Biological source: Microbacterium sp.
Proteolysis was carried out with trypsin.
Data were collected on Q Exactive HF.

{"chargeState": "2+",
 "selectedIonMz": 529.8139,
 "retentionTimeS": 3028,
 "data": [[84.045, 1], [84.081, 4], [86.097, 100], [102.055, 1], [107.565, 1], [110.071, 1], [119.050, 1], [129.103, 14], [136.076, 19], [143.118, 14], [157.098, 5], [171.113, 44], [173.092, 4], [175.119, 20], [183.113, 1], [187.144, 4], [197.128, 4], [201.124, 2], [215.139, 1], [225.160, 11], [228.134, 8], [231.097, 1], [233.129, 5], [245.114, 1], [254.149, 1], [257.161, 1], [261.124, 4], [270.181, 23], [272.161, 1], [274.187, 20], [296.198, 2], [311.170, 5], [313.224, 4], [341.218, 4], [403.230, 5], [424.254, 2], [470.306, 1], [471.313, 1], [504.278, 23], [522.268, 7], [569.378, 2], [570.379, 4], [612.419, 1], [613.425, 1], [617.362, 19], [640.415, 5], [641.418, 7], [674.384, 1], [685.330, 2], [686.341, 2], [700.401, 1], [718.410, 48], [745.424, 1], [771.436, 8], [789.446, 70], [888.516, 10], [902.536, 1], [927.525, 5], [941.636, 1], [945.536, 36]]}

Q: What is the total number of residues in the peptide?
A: It has 10 residues.

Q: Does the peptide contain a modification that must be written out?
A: None.

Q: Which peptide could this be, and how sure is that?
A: IGVATLTEVR
P(correct): 0.99

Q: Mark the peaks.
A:
- 84.045: immonium E-H2O
- 86.097: immonium L/I
- 102.055: immonium E
- 129.103: int GV-CO
- 143.118: a_2
- 157.098: int GV
- 171.113: b_2
- 173.092: int AT
- 175.119: y_1
- 187.144: int TL-CO
- 197.128: int TL-H2O
- 215.139: int TL
- 228.134: int GVA
- 231.097: int TE
- 254.149: int VAT-H2O
- 257.161: y_2-NH3
- 270.181: b_3
- 272.161: int VAT
- 274.187: y_2
- 313.224: a_4
- 341.218: b_4
- 403.230: y_3
- 424.254: b_5-H2O
- 504.278: y_4
- 617.362: y_5
- 700.401: y_6-H2O
- 718.410: y_6
- 771.436: y_7-H2O
- 789.446: y_7
- 888.516: y_8
- 927.525: y_9-H2O
- 945.536: y_9
Apparently also in the isolation window: RITVVAPYYPYSR/3 at m/z 528.96, with b_4 470.306, y_4 522.268, b_5 569.378, b_6 640.415, y_5 685.330